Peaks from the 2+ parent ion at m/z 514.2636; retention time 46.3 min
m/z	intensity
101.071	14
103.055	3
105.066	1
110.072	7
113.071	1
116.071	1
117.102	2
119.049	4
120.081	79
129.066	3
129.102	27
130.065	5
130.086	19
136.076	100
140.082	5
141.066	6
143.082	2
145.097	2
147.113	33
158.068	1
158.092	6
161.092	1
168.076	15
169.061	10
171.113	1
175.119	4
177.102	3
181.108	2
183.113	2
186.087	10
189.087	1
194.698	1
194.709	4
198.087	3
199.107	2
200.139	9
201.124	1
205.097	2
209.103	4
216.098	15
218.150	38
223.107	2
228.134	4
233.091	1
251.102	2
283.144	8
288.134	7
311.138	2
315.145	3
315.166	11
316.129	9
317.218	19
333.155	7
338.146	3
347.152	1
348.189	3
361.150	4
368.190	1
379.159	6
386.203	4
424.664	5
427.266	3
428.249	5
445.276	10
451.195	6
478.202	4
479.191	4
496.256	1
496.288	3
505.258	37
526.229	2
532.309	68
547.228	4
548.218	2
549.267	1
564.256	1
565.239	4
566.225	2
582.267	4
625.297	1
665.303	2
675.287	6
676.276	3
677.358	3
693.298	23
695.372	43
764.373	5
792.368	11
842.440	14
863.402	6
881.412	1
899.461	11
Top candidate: QGFYSQVAK 99%
Modifications: none; Chemical formula: C47H70N12O14; Calculated monoisotopic mass: 1026.5134 Da; Intensity explained: 85%; Source protein: Inter-alpha-trypsin inhibitor heavy chain H1 (ITIH1, P19827); Residues: 469-477; Precursor neutral mass: 1026.513 Da; Residues the ladder does not order: none
Peak labels:
147.113 → y1
218.150 → y2
317.218 → y3
445.276 → y4
532.309 → y5
695.372 → y6
348.189 → y6++
842.440 → y7
899.461 → y8
186.087 → b2
333.155 → b3
881.412 → b8
129.102 → y1-H2O
130.086 → y1-NH3
200.139 → y2-H2O
201.124 → y2-NH3
427.266 → y4-H2O
428.249 → y4-NH3
677.358 → y6-H2O
168.076 → b2-H2O
169.061 → b2-NH3
315.145 → b3-H2O
316.129 → b3-NH3
479.191 → b4-NH3
565.239 → b5-H2O
566.225 → b5-NH3
693.298 → b6-H2O
792.368 → b7-H2O
863.402 → b8-H2O
101.071 → a1
158.092 → a2
505.258 → parent-H2O++
171.113 → int. VA
177.102 → int. GF-CO
198.087 → int. SQ-H2O
205.097 → int. GF
216.098 → int. SQ
223.107 → int. YS-CO
228.134 → int. QV
233.091 → int. YS-H2O
251.102 → int. YS
283.144 → int. FY-CO
311.138 → int. FY
315.166 → int. SQV
361.150 → int. YSQ-H2O
379.159 → int. YSQ
386.203 → int. SQVA
526.229 → int. FYSQ
120.081 → F immonium
136.076 → Y immonium

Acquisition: The biological source of the sample is Homo sapiens. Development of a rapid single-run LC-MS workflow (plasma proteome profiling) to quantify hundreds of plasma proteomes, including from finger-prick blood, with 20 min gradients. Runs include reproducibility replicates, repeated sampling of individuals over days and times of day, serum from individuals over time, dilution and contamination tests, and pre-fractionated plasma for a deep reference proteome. Conditions of this sample: extract: depleted plasma, basic reversed-phase peptide fraction; fraction: 6. Method used for fragmentation: HCD.